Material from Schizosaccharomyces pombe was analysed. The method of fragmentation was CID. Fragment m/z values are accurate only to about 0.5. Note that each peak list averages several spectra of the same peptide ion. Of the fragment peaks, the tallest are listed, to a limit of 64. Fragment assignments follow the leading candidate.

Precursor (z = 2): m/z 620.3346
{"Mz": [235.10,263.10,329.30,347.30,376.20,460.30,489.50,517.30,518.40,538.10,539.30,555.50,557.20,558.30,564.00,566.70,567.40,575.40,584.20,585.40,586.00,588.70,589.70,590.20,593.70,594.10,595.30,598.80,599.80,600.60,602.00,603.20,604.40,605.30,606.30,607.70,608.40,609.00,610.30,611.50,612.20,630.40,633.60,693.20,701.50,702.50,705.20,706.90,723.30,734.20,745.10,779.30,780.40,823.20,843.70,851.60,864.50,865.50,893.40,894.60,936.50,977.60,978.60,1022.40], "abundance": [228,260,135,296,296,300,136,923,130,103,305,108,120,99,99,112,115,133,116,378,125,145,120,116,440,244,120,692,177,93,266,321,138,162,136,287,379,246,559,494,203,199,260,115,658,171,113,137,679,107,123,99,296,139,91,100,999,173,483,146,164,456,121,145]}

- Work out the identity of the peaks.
  235.10 [a2], 263.10 [b2], 347.30 [y3], 376.20 [b3], 460.30 [y4], 489.50 [y9++], 517.30 [y5], 518.40 [y5 isotope], 539.30 [b4], 610.30 [b5], 630.40 [y6], 701.50 [y7], 702.50 [y7 isotope], 723.30 [b6], 780.40 [b7], 864.50 [y8], 865.50 [y8 isotope], 893.40 [b8], 894.60 [b8 isotope], 977.60 [y9], 978.60 [y9 isotope]

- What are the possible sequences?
  1. DFLYAIGIEAK, probability 99%

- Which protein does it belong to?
  Uncharacterized protein C16C9.05 (SPAC16C9.05, Q09819), residues 350 to 360.

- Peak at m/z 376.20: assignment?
  The peak at m/z 376.20 belongs to b3, i.e. the first 3 residues (DFL), charge 1+.

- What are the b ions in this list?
  b2, b3, b4, b5, b6, b7 and b8.